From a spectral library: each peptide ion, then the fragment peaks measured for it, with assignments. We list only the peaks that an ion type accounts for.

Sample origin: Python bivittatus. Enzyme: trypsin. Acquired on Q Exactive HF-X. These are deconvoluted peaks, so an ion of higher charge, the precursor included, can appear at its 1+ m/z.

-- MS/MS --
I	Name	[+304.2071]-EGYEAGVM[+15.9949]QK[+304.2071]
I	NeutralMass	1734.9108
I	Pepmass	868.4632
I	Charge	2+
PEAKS
305.214 | 196 [tag ion]
406.262 | 77 [a1]
434.257 | 372 [b1]
451.320 | 299 [y1]
491.278 | 110 [b2]
562.352 | 87 [y2-NH3]
579.379 | 187 [y2]
626.347 | 162 [a3]
654.342 | 189 [b3]
662.416 | 351 [y3-CH4SO]
726.414 | 143 [y3]
755.389 | 73 [a4]
761.484 | 69 [y4-CH4SO]
783.384 | 402 [b4]
818.505 | 237 [y5-CH4SO]
826.427 | 28 [a5]
854.422 | 262 [b5]
859.458 | 43 [p-H2O++]
882.504 | 104 [y5]
889.543 | 201 [y6-CH4SO]
911.443 | 319 [b6]
953.540 | 112 [y6]
982.516 | 348 [a7]
1010.511 | 460 [b7]
1018.584 | 83 [y7-CH4SO]
1082.583 | 40 [y7]
1093.548 | 118 [b8-CH4SO]
1157.548 | 75 [b8]
1181.647 | 40 [y8-CH4SO]
1221.606 | 114 [b9-CH4SO]
1238.670 | 166 [y9-CH4SO]
1285.608 | 51 [b9]
1302.667 | 68 [y9]
1735.917 | 999 [p]
Reliability: 99%

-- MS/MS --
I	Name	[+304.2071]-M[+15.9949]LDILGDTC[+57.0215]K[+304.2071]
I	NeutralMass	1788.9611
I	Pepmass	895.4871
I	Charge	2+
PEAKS
305.214 | 381 [tag ion]
451.320 | 477 [y1]
452.250 | 230 [b1]
501.336 | 115 [b2-CH4SO]
537.339 | 31 [a2]
565.335 | 77 [b2]
611.351 | 274 [y2]
616.363 | 820 [b3-CH4SO]
680.360 | 443 [b3]
712.398 | 738 [y3]
729.447 | 367 [b4-CH4SO]
765.448 | 63 [a4]
793.444 | 218 [b4]
827.425 | 137 [y4]
842.530 | 394 [b5-CH4SO]
866.435 | 51 [y5-H2O]
884.447 | 738 [y5]
899.553 | 113 [b6-CH4SO]
906.528 | 185 [b5]
963.552 | 46 [b6]
997.531 | 511 [y6]
1014.579 | 461 [b7-CH4SO]
1078.576 | 181 [b7]
1110.615 | 446 [y7]
1115.628 | 93 [b8-CH4SO]
1179.622 | 48 [b8]
1225.641 | 217 [y8]
1275.655 | 75 [b9-CH4SO]
1338.728 | 177 [y9]
1789.967 | 999 [p]
Reliability: 99%

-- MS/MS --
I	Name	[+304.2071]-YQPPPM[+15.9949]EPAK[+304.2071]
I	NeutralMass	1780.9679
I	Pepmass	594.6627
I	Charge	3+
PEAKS
136.076 | 79 [Y immonium]
141.102 | 32 [int PA-CO]
167.118 | 20 [int PP-CO]
169.097 | 20 [int PA]
195.113 | 26 [int PP]
245.096 | 39 [int PM[+15.9949]]
305.214 | 121 [tag ion]
342.149 | 28 [int PPM[+15.9949]]
374.138 | 44 [int PM[+15.9949]E]
439.201 | 57 [int PPPM[+15.9949]]
440.283 | 67 [a1]
451.320 | 360 [y1]
468.278 | 308 [b1]
471.191 | 56 [int PPM[+15.9949]E]
522.357 | 150 [y2]
568.245 | 67 [int PPPM[+15.9949]E]
568.342 | 121 [a2]
579.310 | 24 [b2-NH3]
596.337 | 999 [b2]
619.410 | 453 [y3]
693.388 | 114 [b3]
730.443 | 59 [y4-H2O]
748.453 | 54 [y4]
831.490 | 31 [y5-CH4SO]
928.543 | 84 [y6-CH4SO]
992.540 | 85 [y6]
1025.595 | 137 [y7-CH4SO]
1089.594 | 87 [y7]
1122.646 | 40 [y8-CH4SO]
1186.644 | 24 [y8]
Reliability: 99%

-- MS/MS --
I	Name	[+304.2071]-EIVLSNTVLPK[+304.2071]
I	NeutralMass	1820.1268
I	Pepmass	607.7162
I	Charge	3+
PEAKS
173.128 | 30 [int LS-CO]
183.113 | 18 [int LS-H2O]
198.087 | 77 [int NT-H2O]
201.123 | 31 [int LS]
202.082 | 23 [int SN]
216.098 | 37 [int NT]
285.119 | 129 [int SNT-H2O]
297.156 | 16 [int LSN-H2O]
303.130 | 32 [int SNT]
305.214 | 61 [tag ion]
315.166 | 14 [int LSN]
434.257 | 73 [b1]
451.320 | 233 [y1]
519.346 | 19 [a2]
547.342 | 178 [b2]
548.373 | 999 [y2]
618.414 | 21 [a3]
628.399 | 11 [b3-H2O]
646.409 | 567 [b3]
661.457 | 163 [y3]
731.498 | 12 [a4]
759.493 | 416 [b4]
828.515 | 71 [b5-H2O]
846.526 | 157 [b5]
942.557 | 29 [b6-H2O]
960.569 | 57 [b6]
1043.605 | 316 [b7-H2O]
1061.616 | 151 [b7]
Reliability: 99%

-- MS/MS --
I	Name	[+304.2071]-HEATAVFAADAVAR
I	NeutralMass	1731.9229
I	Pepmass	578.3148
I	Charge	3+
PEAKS
110.072 | 233 [H immonium]
112.087 | 11 [R-NH3 immonium]
120.081 | 159 [F immonium]
143.118 | 23 [int AV-CO]
145.097 | 12 [int AT-CO]
155.081 | 14 [int AT-H2O]
158.092 | 27 [y1-NH3]
171.113 | 18 [int AV]
173.092 | 28 [int AT]
175.119 | 153 [y1]
191.118 | 42 [int FA-CO]
219.113 | 39 [int FA]
219.149 | 31 [int VF-CO]
221.640 | 97 [b1++]
229.129 | 45 [y2-NH3]
246.156 | 23 [y2]
247.144 | 18 [int VF]
258.108 | 47 [int AAD]
290.150 | 11 [int FAA]
305.214 | 33 [tag ion]
328.198 | 14 [y3-NH3]
329.145 | 38 [int AADA]
345.224 | 21 [y3]
357.177 | 16 [int ADAV]
405.177 | 24 [int FAAD]
414.278 | 40 [a1]
416.262 | 286 [y4]
442.274 | 208 [b1]
514.263 | 12 [y5-NH3]
543.320 | 68 [a2]
571.316 | 387 [b2]
602.326 | 222 [y6]
614.358 | 48 [a3]
624.342 | 13 [b3-H2O]
642.353 | 416 [b3]
673.363 | 340 [y7]
715.404 | 34 [a4]
725.389 | 999 [b4-H2O]
743.400 | 347 [b4]
786.443 | 49 [a5]
796.427 | 387 [b5-H2O]
803.400 | 91 [y8-NH3]
814.437 | 390 [b5]
820.431 | 530 [y8]
885.509 | 56 [a6]
913.506 | 99 [b6]
919.500 | 148 [y9]
990.537 | 86 [y10]
1060.568 | 92 [b7]
1091.585 | 57 [y11]
1162.620 | 17 [y12]
Reliability: 99%